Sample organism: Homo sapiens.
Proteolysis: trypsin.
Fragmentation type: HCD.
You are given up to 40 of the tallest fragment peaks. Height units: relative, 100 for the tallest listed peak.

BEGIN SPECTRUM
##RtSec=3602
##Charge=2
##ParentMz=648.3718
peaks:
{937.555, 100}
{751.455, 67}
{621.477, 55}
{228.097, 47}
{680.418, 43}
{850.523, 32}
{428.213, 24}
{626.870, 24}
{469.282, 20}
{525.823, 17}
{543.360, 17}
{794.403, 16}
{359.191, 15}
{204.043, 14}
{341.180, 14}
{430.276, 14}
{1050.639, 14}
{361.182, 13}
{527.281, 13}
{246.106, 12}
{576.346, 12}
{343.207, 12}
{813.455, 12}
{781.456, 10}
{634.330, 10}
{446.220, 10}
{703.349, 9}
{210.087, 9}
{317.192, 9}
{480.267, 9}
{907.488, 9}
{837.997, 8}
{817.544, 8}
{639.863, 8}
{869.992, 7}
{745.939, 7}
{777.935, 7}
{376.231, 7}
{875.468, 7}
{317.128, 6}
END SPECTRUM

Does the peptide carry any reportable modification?
Yes. Modification(s): carbamylation on the N-terminus.

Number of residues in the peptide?
Length: 12 residues.

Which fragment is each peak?
937.555 is y9; 751.455 is y7; 228.097 is b2-H2O; 680.418 is y6; 850.523 is y8; 428.213 is b4-H2O; 469.282 is y9 2+; 525.823 is y10 2+; 543.360 is y5; 359.191 is b3; 341.180 is b3-H2O; 430.276 is y4; 1050.639 is y10; 527.281 is b5-H2O; 246.106 is b2; 576.346 is y11 2+; 446.220 is b4; 317.192 is y3; 639.863 is precursor-NH3 2+; 376.231 is y7 2+

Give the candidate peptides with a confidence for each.
1) [Carbamyl]-TTISVAHLLAAR	99%